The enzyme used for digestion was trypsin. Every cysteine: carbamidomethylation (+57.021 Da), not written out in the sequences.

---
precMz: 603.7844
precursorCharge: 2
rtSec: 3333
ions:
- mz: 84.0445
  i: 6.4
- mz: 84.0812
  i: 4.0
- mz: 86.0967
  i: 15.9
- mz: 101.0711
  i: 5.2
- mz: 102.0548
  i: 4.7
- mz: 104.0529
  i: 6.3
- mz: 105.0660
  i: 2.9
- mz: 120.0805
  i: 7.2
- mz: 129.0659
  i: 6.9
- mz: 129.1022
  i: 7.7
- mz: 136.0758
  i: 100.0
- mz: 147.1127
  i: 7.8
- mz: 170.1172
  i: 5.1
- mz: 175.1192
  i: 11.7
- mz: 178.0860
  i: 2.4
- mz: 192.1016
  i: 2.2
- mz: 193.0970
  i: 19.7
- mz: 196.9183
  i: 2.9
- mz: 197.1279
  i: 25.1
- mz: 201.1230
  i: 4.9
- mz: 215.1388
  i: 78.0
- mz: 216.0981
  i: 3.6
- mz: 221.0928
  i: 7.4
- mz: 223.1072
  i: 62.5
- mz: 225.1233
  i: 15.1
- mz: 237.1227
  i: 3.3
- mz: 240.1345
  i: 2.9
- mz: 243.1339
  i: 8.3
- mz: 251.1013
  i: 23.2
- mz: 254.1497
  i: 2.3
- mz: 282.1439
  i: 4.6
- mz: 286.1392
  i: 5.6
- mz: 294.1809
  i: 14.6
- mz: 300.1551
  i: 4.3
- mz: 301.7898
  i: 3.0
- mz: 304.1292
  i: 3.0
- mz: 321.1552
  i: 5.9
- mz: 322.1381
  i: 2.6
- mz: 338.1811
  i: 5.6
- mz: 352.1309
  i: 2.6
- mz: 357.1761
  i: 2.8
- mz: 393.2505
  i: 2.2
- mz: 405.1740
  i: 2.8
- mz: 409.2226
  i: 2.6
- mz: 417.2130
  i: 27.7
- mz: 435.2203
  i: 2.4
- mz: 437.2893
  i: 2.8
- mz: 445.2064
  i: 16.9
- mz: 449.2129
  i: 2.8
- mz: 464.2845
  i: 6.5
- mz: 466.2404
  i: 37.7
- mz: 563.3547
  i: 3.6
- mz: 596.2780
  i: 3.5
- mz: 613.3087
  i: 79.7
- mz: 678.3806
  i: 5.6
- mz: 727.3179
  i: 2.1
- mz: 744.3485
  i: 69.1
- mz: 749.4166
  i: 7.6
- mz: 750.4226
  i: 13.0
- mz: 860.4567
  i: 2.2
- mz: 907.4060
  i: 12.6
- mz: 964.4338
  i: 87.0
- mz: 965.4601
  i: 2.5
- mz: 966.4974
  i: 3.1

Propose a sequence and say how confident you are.
EIGYMFGAYR, 0.99

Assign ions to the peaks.
84.0445 (imm. E-18); 86.0967 (imm. L/I); 101.0711 (int. GA-28); 102.0548 (a1); 104.0529 (imm. M); 120.0805 (imm. F); 129.0659 (int. GA); 136.0758 (imm. Y); 175.1192 (y1); 193.0970 (int. GY-28); 215.1388 (a2); 221.0928 (int. GY); 225.1233 (b2-18); 243.1339 (b2); 282.1439 (b3-18); 300.1551 (b3); 321.1552 (y2-17); 338.1811 (y2); 352.1309 (int. GYM); 409.2226 (y3); 445.2064 (b4-18); 449.2129 (y4-17); 466.2404 (y4); 596.2780 (y5-17); 613.3087 (y5); 727.3179 (y6-17); 744.3485 (y6); 907.4060 (y7); 964.4338 (y8)
Likely co-fragmented peptide: SYVTGYTASQADVAVFK (3+, m/z 602.97): 147.1127 (y1); 251.1013 (b2); 294.1809 (y2); 393.2505 (y3); 464.2845 (y4); 563.3547 (y5); 678.3806 (y6); 749.4166 (y7)